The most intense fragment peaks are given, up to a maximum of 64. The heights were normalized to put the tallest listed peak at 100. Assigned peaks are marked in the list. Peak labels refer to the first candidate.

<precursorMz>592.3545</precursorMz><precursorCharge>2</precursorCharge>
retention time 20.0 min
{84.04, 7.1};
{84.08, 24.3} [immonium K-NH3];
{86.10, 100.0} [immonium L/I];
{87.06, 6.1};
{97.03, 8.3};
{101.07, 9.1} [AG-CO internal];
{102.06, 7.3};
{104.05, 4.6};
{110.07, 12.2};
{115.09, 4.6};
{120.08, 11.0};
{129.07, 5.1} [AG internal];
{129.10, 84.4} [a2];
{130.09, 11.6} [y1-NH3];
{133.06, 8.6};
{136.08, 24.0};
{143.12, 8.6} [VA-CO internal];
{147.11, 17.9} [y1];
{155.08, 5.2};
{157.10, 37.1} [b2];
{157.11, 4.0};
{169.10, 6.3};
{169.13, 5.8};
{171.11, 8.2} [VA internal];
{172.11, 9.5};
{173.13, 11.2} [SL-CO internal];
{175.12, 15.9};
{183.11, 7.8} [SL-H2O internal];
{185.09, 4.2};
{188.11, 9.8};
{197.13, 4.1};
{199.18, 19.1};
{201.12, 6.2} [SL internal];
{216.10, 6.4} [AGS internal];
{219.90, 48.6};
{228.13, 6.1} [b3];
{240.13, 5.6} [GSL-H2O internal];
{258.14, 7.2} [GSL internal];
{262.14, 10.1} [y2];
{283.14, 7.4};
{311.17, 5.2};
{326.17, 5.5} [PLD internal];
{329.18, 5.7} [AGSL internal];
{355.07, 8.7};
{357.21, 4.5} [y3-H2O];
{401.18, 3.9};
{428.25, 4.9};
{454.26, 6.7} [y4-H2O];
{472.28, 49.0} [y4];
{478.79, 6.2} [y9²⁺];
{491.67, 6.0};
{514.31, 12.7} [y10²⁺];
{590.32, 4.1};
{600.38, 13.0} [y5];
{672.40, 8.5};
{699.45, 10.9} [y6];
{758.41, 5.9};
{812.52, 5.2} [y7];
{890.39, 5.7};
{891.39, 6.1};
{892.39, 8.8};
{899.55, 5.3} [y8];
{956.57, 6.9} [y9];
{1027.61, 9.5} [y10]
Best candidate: GVAGSLVKPLDK (99%)
PTMs: none; Chemical formula: C53H94N14O16; Mass error: -2.3 ppm; Share of listed intensity explained: 63%; Protein's organism: Plasmodium falciparum; Observed mass: 1182.694 Da; Order taken from the database: G1-V2, P9-L10

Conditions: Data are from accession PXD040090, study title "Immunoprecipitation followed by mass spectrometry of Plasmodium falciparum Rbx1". Sampled organism(s): Plasmodium falciparum 3D7. Enzymatic digestion was performed using trypsin. Spectra were acquired by HCD fragmentation; the instrument was Q Exactive HF.